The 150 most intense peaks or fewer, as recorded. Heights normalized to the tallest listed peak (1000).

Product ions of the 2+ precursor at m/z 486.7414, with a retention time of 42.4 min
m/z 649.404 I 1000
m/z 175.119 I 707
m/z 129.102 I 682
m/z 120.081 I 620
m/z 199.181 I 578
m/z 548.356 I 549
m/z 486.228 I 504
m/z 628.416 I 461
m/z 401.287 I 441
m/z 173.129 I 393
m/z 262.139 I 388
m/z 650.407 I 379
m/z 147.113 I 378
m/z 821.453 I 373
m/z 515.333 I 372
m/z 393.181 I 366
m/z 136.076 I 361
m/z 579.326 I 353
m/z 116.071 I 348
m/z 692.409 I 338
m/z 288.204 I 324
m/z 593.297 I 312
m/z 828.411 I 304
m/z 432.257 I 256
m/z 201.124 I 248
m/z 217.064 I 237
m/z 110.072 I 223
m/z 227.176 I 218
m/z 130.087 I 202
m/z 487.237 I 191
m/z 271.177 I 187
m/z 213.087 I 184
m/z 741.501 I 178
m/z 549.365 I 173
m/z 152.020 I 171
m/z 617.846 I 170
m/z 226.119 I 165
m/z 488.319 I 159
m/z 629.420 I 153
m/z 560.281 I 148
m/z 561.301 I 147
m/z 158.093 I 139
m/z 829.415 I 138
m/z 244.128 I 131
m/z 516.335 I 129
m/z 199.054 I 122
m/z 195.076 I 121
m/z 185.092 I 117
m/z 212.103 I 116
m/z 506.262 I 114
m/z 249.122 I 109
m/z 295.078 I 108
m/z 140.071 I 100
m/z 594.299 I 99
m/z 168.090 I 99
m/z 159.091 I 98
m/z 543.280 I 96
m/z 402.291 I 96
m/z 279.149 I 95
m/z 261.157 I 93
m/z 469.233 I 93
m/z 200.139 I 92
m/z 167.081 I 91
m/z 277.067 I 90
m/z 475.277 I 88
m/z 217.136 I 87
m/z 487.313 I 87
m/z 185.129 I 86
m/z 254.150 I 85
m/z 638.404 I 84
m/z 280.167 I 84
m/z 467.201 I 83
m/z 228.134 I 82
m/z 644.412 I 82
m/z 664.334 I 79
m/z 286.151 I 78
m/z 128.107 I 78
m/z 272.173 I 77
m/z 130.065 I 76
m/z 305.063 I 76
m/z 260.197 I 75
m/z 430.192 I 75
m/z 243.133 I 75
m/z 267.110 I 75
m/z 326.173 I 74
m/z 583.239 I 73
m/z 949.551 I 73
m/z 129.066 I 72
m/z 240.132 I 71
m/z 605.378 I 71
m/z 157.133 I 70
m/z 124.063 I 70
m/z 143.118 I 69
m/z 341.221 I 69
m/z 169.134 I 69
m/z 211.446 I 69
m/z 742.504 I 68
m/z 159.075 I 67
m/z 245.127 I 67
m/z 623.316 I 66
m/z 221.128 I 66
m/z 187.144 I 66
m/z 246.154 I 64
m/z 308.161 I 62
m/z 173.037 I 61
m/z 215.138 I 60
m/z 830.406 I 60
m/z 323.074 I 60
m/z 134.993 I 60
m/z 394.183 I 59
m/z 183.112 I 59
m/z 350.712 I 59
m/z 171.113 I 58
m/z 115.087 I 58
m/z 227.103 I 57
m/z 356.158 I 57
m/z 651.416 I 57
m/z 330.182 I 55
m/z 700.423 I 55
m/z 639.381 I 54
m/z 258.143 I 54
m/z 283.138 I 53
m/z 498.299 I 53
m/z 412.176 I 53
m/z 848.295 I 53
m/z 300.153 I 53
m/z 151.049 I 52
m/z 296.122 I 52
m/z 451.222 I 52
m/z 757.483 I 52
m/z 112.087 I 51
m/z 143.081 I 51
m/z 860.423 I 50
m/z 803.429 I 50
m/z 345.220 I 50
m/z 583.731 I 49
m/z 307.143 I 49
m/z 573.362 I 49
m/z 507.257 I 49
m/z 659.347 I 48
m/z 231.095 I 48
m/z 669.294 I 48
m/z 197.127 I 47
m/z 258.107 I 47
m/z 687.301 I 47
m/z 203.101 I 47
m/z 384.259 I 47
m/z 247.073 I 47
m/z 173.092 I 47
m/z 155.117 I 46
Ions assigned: 147.113: y1 +K | 432.257: y3 +ER | 561.301: y4 +E | 283.138: b2 +(+26)-QQ | 412.176: b3 +E | 129.102: y1-18 | 130.087: y1-17 | 543.280: y4-18 | 112.087: imm R-17
Candidate: (+26)-QQEEERK 35% or something unlisted 65%

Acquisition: In terms of species, the sample is from Homo sapiens. The sample: strain: HEK293T; material: cells; treatment: bait: NME4. The proteins had been digested by trypsin. For these measurements the instrument was Q Exactive HF and fragmentation was done by HCD.